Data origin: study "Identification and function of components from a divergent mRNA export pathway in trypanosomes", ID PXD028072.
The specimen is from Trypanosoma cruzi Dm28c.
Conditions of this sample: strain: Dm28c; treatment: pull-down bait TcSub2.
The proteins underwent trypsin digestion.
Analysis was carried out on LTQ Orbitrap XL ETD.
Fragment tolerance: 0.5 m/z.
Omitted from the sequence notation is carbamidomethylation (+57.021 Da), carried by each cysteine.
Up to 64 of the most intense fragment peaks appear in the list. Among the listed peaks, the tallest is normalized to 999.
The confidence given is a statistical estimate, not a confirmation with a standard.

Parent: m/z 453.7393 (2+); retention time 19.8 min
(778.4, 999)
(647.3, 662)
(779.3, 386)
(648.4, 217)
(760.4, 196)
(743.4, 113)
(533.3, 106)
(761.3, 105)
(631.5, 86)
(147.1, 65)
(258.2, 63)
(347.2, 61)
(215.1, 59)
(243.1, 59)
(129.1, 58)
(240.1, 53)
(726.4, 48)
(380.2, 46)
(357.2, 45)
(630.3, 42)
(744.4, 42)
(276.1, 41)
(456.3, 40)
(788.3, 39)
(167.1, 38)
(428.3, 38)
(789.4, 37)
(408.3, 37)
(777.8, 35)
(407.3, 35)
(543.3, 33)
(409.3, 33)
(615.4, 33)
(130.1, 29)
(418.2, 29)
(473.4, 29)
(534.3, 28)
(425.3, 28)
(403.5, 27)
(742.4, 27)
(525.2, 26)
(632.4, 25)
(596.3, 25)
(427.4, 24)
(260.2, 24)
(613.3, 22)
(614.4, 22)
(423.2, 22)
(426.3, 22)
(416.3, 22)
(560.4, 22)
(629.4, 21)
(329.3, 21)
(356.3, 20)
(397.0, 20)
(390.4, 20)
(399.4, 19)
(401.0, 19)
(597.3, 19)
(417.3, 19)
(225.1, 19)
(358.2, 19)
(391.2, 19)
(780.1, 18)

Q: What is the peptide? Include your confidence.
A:
  KMNVSAEK [0.99]

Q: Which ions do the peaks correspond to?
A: y1-18 = 129.1 | y1 = 147.1 | b2-17 = 243.1 | b2 = 260.2 | y2 = 276.1 | y3-18 = 329.3 | y3 = 347.2 | b3-18 = 356.3 | b3-17 = 357.2 | y4-18 = 416.3 | b4-17 = 456.3 | y5 = 533.3 | y5 isotope = 534.3 | b5-17 = 543.3 | b5 = 560.4 | b6-18 = 613.3 | y6-18 = 629.4 | y6-17 = 630.3 | b6 = 631.5 | b6 isotope = 632.4 | y6 = 647.3 | y6 isotope = 648.4 | b7-18 = 742.4 | b7-17 = 743.4 | b7-17 isotope = 744.4 | b7 = 760.4 | y7 = 778.4 | y7 isotope = 779.3